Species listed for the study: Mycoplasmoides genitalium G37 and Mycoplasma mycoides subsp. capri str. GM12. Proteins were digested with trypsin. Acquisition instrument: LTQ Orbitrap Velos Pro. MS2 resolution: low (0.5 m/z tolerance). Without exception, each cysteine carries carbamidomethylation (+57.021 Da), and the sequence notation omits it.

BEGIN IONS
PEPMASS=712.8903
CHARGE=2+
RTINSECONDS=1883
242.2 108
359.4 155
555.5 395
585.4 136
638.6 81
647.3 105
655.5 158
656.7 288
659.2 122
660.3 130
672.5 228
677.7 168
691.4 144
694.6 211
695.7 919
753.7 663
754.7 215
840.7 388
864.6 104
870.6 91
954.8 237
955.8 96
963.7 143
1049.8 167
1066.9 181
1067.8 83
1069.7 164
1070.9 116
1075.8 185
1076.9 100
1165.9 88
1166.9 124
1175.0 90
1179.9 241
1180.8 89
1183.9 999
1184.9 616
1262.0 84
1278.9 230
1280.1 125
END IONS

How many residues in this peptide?
It has 13 residues.

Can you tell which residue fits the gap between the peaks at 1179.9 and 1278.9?
The two peaks differ by 99.0; this matches valine (V), residue mass 99.1.

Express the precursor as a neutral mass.
It comes to 1423.766 Da, via (m/z − 1.00728) × 2.

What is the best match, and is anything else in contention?
IQNDNSPTPVIVK (99%)

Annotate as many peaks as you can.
{"242.2": "b2", "359.4": "y3", "555.5": "y5", "585.4": "b5", "638.6": "y6-H2O", "655.5": "b6-NH3", "656.7": "y6", "672.5": "b6", "753.7": "y7", "754.7": "y7 M+1", "840.7": "y8", "870.6": "b8", "954.8": "y9", "955.8": "y9 M+1", "1049.8": "b10-NH3", "1066.9": "b10", "1067.8": "b10 M+1", "1069.7": "y10", "1070.9": "y10 M+1", "1165.9": "y11-H2O", "1179.9": "b11", "1180.8": "b11 M+1", "1183.9": "y11", "1184.9": "y11 M+1", "1278.9": "b12", "1280.1": "b12 M+1"}